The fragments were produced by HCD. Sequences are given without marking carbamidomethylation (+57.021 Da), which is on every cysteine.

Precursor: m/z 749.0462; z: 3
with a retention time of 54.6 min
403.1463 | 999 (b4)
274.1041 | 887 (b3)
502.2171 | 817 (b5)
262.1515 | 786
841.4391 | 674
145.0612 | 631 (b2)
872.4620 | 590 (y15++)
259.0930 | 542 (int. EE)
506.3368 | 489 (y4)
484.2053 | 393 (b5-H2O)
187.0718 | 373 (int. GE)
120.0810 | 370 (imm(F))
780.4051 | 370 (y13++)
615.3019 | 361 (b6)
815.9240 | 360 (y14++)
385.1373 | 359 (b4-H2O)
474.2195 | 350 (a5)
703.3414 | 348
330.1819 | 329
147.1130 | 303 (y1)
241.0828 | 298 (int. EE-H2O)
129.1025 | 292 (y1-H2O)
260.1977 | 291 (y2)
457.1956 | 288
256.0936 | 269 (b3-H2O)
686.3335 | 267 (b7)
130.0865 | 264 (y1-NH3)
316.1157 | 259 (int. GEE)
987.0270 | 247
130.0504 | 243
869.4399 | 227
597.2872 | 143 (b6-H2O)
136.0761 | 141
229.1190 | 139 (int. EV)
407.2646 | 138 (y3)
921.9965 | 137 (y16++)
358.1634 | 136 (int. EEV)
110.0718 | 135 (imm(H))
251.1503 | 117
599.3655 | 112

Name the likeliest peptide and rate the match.
SGEEVLASLSGHWDRDVFIK, 0.99

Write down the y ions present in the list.
y1, y2, y3, y4, y13, y14, y15 and y16.

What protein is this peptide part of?
Oxysterol-binding protein-related protein 5 (OSBPL5, Q9H0X9), residues 591 to 610.